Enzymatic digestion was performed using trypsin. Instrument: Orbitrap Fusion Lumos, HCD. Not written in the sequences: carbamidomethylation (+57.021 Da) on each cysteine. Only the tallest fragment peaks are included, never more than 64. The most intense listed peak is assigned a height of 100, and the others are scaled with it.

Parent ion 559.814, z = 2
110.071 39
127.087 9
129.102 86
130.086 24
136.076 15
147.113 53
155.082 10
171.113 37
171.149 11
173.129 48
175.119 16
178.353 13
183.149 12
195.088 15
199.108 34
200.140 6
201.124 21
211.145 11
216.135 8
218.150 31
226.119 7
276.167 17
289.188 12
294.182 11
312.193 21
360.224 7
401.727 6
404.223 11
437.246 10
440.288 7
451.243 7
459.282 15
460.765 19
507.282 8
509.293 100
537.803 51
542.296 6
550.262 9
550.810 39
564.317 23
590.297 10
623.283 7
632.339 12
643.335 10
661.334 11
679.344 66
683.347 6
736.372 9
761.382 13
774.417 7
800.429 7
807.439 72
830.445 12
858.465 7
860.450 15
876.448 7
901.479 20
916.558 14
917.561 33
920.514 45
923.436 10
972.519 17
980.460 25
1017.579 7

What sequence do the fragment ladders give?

The precursor at m/z 559.814, charge 2+, has a neutral mass of 1117.613 Da.

The y ladder begins at 19.018 (water plus a proton) and is read from the C-terminus:
y1 147.113: +128.095 = K
y2 218.150: +71.037 = A
y3 289.188: +71.038 = A
y4 360.224: +71.036 = A
y6 564.317: +204.093 = tentatively F + G, order unknown
y7 679.344: +115.027 = D
y8 807.439: +128.095 = K
y9 920.514: +113.075 = L/I
y10 1017.579: +97.065 = P
Difference between MH+ and the last y ion: 101.04 = T

b ions: N-terminus first, starting mass one proton (1.007):
b2 199.108: +198.101 = tentatively P + T, order unknown
b3 312.193: +113.085 = L/I
b4 440.288: +128.095 = K
b? 830.445: +390.157 = an open gap
b? 901.479: +71.034 = A
b? 972.519: +71.040 = A
From the last b ion to the whole peptide (MH+, less water): 128.09 = K

Combined: TPLKD{204.093}AAAK. These steps give only the mass of each gap. L stands for leucine or isoleucine, which have the same mass.

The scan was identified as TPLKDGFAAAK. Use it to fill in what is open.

204.093 = GF (calculated 204.090)
Whole peptide: calculated 1117.613 Da, measured 1117.613.

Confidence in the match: 0.99
Peak identities: y1-H2O+ (129.102), y1-NH3+ (130.086), y1+ (147.113), a2+ (171.113), PL-CO internal (183.149), b2+ (199.108), y2-H2O+ (200.140), y2-NH3+ (201.124), PL internal (211.145), y2+ (218.150), y3+ (289.188), b3-H2O+ (294.182), b3+ (312.193), y4+ (360.224), y8++ (404.223), b4+ (440.288), b9++ (451.243), y9++ (460.765), y10++ (509.293), precursor-H2O++ (550.810), y6+ (564.317), y7-H2O+ (661.334), y7+ (679.344), y8+ (807.439), b8+ (830.445), b9+ (901.479), y9+ (920.514), b10+ (972.519), y10+ (1017.579)